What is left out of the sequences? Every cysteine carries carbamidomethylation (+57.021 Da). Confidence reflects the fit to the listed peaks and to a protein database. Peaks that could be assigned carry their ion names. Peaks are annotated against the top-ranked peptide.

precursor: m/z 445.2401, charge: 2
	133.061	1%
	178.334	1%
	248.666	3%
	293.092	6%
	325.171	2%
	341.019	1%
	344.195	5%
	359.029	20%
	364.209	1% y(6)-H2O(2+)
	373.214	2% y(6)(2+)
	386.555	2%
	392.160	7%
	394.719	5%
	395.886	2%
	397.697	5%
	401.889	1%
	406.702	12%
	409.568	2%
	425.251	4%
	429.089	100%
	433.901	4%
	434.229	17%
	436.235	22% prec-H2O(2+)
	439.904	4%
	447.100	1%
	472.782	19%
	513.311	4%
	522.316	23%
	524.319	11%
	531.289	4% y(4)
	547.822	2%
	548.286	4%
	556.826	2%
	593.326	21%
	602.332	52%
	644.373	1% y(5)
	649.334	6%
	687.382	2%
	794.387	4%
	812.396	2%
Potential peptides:
1. SGTIQEVR (90%)
Mods: none
Monoisotopic mass: 888.4665 Da
Precursor mass error: -1.0 ppm
Cleavages seen: 3 of 7
Species: Staphylococcus aureus
Measured neutral mass: 888.466 Da
Order not shown by the fragments: S1-G2, Q5-R8

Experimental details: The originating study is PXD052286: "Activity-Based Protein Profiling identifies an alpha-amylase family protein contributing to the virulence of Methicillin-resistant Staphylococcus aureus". The sample originates from Staphylococcus aureus. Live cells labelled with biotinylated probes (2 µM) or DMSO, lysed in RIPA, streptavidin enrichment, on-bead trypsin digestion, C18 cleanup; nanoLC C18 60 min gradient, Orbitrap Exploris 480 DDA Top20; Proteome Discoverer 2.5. The sample: strain: USA300 JE2; material: cells; medium: tryptic soy agar with 100 mM MgCl2; time: 24 h growth; extract: streptavidin enrichment of probe-labelled proteins. Digestion protease: trypsin. The peptide ions were fragmented by CID.